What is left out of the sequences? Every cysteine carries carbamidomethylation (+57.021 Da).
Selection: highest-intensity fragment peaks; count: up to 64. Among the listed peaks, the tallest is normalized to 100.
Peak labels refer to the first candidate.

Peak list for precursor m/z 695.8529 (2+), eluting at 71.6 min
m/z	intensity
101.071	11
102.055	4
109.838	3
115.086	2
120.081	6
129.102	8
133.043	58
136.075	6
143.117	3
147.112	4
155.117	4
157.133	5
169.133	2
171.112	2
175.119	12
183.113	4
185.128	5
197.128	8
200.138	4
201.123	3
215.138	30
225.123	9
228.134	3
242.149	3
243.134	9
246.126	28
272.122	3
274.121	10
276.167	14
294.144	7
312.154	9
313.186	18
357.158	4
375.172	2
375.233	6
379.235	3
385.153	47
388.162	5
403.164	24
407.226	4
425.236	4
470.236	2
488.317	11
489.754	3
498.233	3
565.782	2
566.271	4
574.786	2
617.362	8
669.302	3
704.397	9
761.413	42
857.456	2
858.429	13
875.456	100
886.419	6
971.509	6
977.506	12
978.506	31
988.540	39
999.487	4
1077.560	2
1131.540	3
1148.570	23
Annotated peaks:
a1 102.055
imm. C(cam) 133.043
y1 175.119
int. VT-H2O 183.113
int. IN-CO 200.138
int. VT 201.123
a2 215.138
b2-H2O 225.123
int. IN 228.134
b2 243.134
int. LC-CO 246.126
int. LC 274.121
y2 276.167
a3 375.172
y3 375.233
b3-H2O 385.153
int. CIN 388.162
b3 403.164
y4 488.317
b4-H2O 498.233
y10-H2O++ 565.782
y10-NH3++ 566.271
y10++ 574.786
y5 617.362
b6-H2O 669.302
y6 704.397
y7 761.413
y8-NH3 858.429
y8 875.456
y9-NH3 971.509
y9 988.540
y10-NH3 1131.540
y10 1148.570
Proposed sequence: ELCINGSELVTR
Confidence in the match: 99%
PTMs: only the fixed ones | Molecular formula: C57H99N17O21S | Intensity explained: 75% | Bond coverage: 10 of 11 | Protein match: tripeptidyl-peptidase II (AXG93_2415s1050, A0A176VXA7) | Position in protein: 796-807 | Organism: Marchantia polymorpha

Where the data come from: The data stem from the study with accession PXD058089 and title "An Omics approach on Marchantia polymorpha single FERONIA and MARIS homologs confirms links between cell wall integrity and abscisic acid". organism=Marchantia polymorpha. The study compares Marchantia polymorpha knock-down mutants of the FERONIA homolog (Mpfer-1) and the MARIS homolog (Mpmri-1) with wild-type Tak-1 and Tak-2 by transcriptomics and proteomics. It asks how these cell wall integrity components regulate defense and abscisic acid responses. Sample details: run type: fraction series; material: thallus with rhizoids; pooled conditions: Tak-1, Tak-2, Mpfer-1, Mpmri-1; extract: strong cation exchange fractionation; fraction: SCX fraction 6. The digesting enzyme was trypsin. MS/MS on Q Exactive Plus, fragmentation by HCD.